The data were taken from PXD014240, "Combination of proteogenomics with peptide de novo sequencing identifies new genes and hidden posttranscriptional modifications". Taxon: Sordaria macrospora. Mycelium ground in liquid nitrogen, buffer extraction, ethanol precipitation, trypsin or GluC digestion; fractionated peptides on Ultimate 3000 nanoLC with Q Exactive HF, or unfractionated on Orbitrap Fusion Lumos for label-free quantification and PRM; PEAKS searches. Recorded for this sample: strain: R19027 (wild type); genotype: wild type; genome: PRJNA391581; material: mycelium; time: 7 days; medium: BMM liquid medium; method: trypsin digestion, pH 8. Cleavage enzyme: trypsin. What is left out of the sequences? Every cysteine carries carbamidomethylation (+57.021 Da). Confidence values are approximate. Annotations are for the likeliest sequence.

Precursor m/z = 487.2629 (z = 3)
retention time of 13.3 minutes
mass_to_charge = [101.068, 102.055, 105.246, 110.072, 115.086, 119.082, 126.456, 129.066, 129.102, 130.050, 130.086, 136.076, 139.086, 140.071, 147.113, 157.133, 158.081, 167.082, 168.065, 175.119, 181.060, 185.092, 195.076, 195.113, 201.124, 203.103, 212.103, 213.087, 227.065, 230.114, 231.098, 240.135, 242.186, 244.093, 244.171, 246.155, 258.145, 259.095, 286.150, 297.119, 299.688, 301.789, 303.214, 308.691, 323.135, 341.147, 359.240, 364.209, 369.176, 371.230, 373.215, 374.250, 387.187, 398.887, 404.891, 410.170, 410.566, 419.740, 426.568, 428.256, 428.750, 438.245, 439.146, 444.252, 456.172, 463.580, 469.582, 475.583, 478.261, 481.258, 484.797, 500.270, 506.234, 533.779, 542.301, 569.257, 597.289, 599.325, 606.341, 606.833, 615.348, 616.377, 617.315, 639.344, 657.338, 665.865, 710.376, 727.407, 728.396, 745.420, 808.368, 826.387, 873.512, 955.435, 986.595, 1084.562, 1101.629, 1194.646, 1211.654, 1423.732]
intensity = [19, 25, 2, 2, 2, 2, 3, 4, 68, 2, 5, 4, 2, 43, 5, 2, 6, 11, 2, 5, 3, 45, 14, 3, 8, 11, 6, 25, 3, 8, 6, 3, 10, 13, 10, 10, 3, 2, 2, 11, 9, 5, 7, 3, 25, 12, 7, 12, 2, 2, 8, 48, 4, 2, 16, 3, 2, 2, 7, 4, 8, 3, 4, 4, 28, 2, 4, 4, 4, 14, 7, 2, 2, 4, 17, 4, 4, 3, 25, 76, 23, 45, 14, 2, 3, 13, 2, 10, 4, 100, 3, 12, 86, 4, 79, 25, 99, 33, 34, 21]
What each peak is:
102.055 a1
129.102 y1-H2O
130.086 y1-NH3
147.113 y1
203.103 a2
212.103 int TQ-H2O
213.087 b2-H2O
230.114 int TQ
231.098 b2
240.135 int KE-H2O
242.186 int LK
244.093 int QD
244.171 y4^2
258.145 int KE
259.095 int EE
299.688 y5-H2O^2
303.214 y2
308.691 y5^2
341.147 b3-H2O
364.209 y6-H2O^2
369.176 int KEE-H2O
371.230 int LKE
373.215 y6^2
374.250 y3
387.187 int KEE
410.566 y10^3
428.256 y7-H2O^2
428.750 y7-NH3^2
444.252 y11^3
456.172 b4-H2O
481.258 prec-H2O^3
484.797 y8-H2O^2
500.270 int LKEE
569.257 b5-H2O
606.341 y10-H2O^2
606.833 y10-NH3^2
615.348 y10^2
616.377 y5
657.338 b11^2
665.865 y11^2
727.407 y6-H2O
728.396 y6-NH3
745.420 y6
826.387 b7-H2O
873.512 y7
955.435 b8-H2O
986.595 y8
1101.629 y9
Plausible peptides: {"ETQDLKEELARK": "99%"}
Formula: C61H106N18O23; Error: -0.7 ppm; Share of listed intensity explained: 67%; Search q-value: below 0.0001; Protein: Uncharacterized protein (SMACR_05524, A0A8S8ZZB1); Protein's organism: Sordaria macrospora; Observed mass: 1458.767 Da; Order not shown by the fragments: none